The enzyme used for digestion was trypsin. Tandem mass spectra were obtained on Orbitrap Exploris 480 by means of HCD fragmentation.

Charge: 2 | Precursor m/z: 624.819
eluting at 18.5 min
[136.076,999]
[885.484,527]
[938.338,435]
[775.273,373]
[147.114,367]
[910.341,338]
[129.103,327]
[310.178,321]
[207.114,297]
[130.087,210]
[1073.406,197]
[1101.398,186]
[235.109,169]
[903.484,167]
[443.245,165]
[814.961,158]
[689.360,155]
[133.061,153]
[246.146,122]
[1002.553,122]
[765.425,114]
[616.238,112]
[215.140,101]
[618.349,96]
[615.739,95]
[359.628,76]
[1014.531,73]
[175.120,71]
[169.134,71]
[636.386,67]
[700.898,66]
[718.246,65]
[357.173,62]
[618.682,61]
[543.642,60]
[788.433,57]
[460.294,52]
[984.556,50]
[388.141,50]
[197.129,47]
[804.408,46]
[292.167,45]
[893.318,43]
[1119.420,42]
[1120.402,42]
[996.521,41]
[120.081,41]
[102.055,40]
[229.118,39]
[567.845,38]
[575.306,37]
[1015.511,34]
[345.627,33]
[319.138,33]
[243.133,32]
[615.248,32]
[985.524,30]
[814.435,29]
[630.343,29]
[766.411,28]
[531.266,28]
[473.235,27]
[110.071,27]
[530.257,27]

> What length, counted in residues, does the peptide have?
11 residues.

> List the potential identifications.
AYEPVNDTLAR
Estimated confidence: 0.99

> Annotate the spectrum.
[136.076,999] imm(Y)
[885.484,527] y8
[938.338,435] none
[775.273,373] none
[147.114,367] none
[910.341,338] none
[129.103,327] none
[310.178,321] none
[207.114,297] a2
[130.087,210] none
[1073.406,197] none
[1101.398,186] none
[235.109,169] b2
[903.484,167] none
[443.245,165] y8^2+
[814.961,158] none
[689.360,155] y6
[133.061,153] none
[246.146,122] none
[1002.553,122] none
[765.425,114] none
[616.238,112] none
[215.140,101] none
[618.349,96] none
[615.739,95] none
[359.628,76] none
[1014.531,73] y9
[175.120,71] y1
[169.134,71] none
[636.386,67] none
[700.898,66] none
[718.246,65] none
[357.173,62] none
[618.682,61] none
[543.642,60] none
[788.433,57] y7
[460.294,52] y4
[984.556,50] none
[388.141,50] none
[197.129,47] none
[804.408,46] none
[292.167,45] none
[893.318,43] none
[1119.420,42] none
[1120.402,42] none
[996.521,41] y9-H2O
[120.081,41] none
[102.055,40] imm(E)
[229.118,39] none
[567.845,38] none
[575.306,37] none
[1015.511,34] none
[345.627,33] none
[319.138,33] none
[243.133,32] none
[615.248,32] none
[985.524,30] none
[814.435,29] none
[630.343,29] none
[766.411,28] none
[531.266,28] none
[473.235,27] none
[110.071,27] none
[530.257,27] none

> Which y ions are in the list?
y1, y4, y6, y7, y8 and y9.

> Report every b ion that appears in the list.
b2.